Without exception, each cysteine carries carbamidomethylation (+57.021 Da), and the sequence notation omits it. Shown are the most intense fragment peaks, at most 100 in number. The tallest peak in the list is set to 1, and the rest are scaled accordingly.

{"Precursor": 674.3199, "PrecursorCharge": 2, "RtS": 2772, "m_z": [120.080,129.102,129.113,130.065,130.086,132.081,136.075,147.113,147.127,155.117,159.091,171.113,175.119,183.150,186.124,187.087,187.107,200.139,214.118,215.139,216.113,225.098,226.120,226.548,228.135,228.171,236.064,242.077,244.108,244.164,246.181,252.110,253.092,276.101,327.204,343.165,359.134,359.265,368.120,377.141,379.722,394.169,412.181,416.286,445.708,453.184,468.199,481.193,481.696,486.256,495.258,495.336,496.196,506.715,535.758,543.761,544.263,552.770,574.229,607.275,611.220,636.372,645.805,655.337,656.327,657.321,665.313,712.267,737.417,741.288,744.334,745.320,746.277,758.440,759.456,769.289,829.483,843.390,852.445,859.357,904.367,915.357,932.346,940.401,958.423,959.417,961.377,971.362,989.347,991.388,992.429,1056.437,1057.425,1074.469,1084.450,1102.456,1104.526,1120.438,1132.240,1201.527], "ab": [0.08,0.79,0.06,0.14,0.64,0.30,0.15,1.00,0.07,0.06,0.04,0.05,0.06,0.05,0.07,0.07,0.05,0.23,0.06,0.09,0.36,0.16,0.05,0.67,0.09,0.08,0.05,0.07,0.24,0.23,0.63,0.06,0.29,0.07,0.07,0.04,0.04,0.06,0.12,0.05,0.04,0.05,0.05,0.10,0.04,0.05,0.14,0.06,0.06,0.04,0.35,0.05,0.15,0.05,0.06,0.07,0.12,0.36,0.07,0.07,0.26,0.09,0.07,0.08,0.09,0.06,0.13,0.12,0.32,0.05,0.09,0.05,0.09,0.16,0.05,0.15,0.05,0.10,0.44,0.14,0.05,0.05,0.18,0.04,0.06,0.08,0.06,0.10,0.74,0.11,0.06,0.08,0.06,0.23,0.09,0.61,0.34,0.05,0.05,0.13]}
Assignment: GWDHDTGYGLVK (near certain, 99%)
Molecular formula: C61H86N16O19
Calculated monoisotopic mass: 1346.6255 Da
Backbone bonds with an ion: 11 of 11
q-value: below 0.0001
Peptide ends: one end was not made by the enzyme
Assignments: 129.102 -> y1-H2O | 130.086 -> y1-NH3 | 136.075 -> Y immonium | 147.113 -> y1 | 159.091 -> W immonium | 171.113 -> internal GL | 216.113 -> a2 | 225.098 -> internal DH-CO | 228.171 -> y2-H2O | 244.108 -> b2 | 246.181 -> y2 | 253.092 -> internal DH | 359.134 -> b3 | 359.265 -> y3 | 368.120 -> internal DHD | 416.286 -> y4 | 468.199 -> a4 | 495.258 -> y9²⁺ | 496.196 -> b4 | 543.761 -> y10-H2O²⁺ | 552.770 -> y10²⁺ | 611.220 -> b5 | 636.372 -> y6 | 645.805 -> y11²⁺ | 665.313 -> precursor-H2O²⁺ | 712.267 -> b6 | 737.417 -> y7 | 769.289 -> b7 | 852.445 -> y8 | 932.346 -> b8 | 971.362 -> b9-H2O | 1074.469 -> a10 | 1084.450 -> b10-H2O | 1102.456 -> b10 | 1104.526 -> y10 | 1201.527 -> b11

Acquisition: Sample species: Fervidobacterium pennivorans DSM 9078. Sample conditions: strain: DSM 9078; genome: CP003260. Enzyme: trypsin. The instrument was Orbitrap Exploris 480.